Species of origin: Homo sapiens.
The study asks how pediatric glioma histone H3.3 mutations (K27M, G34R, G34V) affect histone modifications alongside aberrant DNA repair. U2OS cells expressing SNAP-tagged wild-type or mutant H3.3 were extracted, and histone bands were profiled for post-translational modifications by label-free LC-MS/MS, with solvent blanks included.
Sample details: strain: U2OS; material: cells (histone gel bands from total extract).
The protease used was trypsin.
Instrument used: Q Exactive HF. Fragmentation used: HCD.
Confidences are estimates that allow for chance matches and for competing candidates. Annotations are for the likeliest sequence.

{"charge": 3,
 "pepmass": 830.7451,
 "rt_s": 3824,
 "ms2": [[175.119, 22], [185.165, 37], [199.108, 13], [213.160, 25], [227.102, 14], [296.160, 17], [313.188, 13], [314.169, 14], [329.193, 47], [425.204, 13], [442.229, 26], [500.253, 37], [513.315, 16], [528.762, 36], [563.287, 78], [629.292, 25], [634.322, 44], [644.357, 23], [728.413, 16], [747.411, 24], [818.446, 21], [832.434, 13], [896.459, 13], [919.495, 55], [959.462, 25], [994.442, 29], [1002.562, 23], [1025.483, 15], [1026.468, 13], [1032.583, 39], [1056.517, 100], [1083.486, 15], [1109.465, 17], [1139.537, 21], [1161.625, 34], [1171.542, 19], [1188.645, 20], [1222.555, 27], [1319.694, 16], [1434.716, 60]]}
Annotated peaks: [(175.12, "y1"), (185.17, "a2"), (199.11, "int. PE-CO"), (213.16, "b2"), (227.10, "int. PE"), (314.17, "y5-NH3 2+"), (329.19, "y3"), (513.32, "y4"), (528.76, "y9 2+"), (644.36, "y5"), (959.46, "y8"), (1002.56, "b8"), (1025.48, "y16 2+"), (1056.52, "y9"), (1139.54, "y18 2+"), (1171.54, "y10"), (1188.65, "b9"), (1319.69, "b10"), (1434.72, "b11")]
Match: VLIDIREYWMDPEGEMK[Propionyl]PGR, 0.90
Modified residues: propionylation on K17
Chemical formula: C111H172N28O33S2
Calculated monoisotopic mass: 2489.2083 Da
Matched intensity: 49%
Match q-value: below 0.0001
From protein: Activated RNA polymerase II transcriptional coactivator p15 (SUB1, P53999)
Position in protein: 81-100
Organism: Homo sapiens
Precursor neutral mass: 2489.213 Da
Order not fixed by the main ion series: V1-L2, I3-D4, I5-Y8, E13-E15, P18-G19